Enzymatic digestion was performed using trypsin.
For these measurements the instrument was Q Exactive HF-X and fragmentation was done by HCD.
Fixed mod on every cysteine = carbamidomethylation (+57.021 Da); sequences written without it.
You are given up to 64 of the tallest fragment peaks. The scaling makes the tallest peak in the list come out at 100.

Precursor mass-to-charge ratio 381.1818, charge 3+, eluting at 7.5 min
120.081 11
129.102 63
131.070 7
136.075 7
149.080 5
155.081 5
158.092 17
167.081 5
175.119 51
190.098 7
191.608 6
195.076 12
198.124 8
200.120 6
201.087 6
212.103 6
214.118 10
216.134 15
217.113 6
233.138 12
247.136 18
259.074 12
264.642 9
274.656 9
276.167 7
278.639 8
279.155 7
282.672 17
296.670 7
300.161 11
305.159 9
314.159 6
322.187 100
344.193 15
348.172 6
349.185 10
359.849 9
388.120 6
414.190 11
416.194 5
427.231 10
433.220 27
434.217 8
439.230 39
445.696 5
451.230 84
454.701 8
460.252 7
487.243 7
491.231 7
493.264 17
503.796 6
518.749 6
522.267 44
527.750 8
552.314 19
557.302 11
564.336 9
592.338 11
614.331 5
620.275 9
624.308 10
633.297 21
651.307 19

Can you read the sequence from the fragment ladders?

The neutral mass of the precursor (m/z 381.1818, 3+) is 1140.524 Da.

Start at 19.018 (water plus a proton) and follow the y series from the C-terminus:
y1 175.119: +156.101 = R
y2 322.187: +147.068 = F
y3 451.230: +129.043 = E
y4 522.267: +71.037 = A
y5 651.307: +129.040 = E
Beyond the last y ion, up to the whole peptide (MH+): 490.22 = a gap, left open

b series, N-terminal end first, starting from the mass of a proton (1.007):
b2 216.134: +215.127 = maybe K + S; order not shown
b3 344.193: +128.059 = Q
b4 491.231: +147.038 = M(+15.99)
b5 620.275: +129.044 = E

Putting the steps together: <gap 215.127>QM(ox)EAEFR. This is not a full sequence.

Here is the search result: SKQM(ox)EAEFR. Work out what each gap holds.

- SK: calculated 215.127, observed 215.127
The peptide's calculated mass is 1140.523 Da.

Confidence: near certain, 99%
Explained peaks:
- 120.081: imm(F)
- 158.092: y1-NH3+
- 175.119: y1+
- 198.124: b2-H2O+
- 201.087: internal EA
- 216.134: b2+
- 217.113: y3-H2O++
- 305.159: y2-NH3+
- 322.187: y2+
- 344.193: b3+
- 359.849: p-CH4SO+++
- 427.231: b4-CH4SO+
- 433.220: y3-H2O+
- 451.230: y3+
- 454.701: y7-H2O++
- 491.231: b4+
- 518.749: y8-H2O++
- 522.267: y4+
- 527.750: y8++
- 620.275: b5+
- 633.297: y5-H2O+
- 651.307: y5+